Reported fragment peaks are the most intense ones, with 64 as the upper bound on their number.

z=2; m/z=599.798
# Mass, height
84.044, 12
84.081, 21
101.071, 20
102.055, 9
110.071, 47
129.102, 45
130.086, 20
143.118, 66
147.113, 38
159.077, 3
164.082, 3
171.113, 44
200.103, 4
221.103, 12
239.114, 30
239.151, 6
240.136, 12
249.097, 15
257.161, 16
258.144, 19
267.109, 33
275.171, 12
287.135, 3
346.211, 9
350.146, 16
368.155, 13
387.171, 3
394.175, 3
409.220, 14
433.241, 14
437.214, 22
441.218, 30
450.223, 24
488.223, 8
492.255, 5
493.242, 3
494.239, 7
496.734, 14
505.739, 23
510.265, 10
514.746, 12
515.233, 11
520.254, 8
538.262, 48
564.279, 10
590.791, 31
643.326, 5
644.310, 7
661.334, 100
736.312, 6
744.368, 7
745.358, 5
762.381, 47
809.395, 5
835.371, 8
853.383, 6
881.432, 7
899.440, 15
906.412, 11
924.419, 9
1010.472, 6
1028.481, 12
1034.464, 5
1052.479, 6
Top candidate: AVEHTPMSAQK [high]
Formula: C50H83N15O17S
Monoisotopic mass: 1197.5812 Da
Explained intensity: 92%
Bond coverage: 9 of 10
Observed mass: 1197.581 Da
Fragment ions: 84.044 (imm E-18); 84.081 (imm K-17); 101.071 (imm Q); 102.055 (imm E); 110.071 (imm H); 129.102 (y1-18); 130.086 (y1-17); 143.118 (a2); 147.113 (y1); 159.077 (internal SA); 171.113 (b2); 200.103 (internal AQ); 221.103 (internal HT-18); 239.114 (internal HT); 249.097 (internal EH-18); 257.161 (y2-18); 258.144 (y2-17); 267.109 (internal EH); 275.171 (y2); 287.135 (internal SAQ); 346.211 (y3); 350.146 (internal EHT-18); 368.155 (internal EHT); 387.171 (internal PMSA); 409.220 (a4); 433.241 (y4); 437.214 (b4); 441.218 (y8-18(2+)); 450.223 (y8(2+)); 505.739 (y9-18(2+)); 510.265 (a5); 514.746 (y9(2+)); 520.254 (b5-18); 538.262 (b5); 564.279 (y5); 590.791 (parent-18(2+)); 643.326 (y6-18); 644.310 (y6-17); 661.334 (y6); 744.368 (y7-18); 745.358 (y7-17); 762.381 (y7); 835.371 (b8-18); 853.383 (b8); 881.432 (y8-18); 899.440 (y8); 906.412 (b9-18); 924.419 (b9); 1010.472 (y9-18); 1028.481 (y9); 1034.464 (b10-18); 1052.479 (b10)

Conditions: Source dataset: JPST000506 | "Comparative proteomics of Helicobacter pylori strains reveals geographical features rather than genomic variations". Sample conditions: organism: Helicobacter pylori. The protease used was trypsin.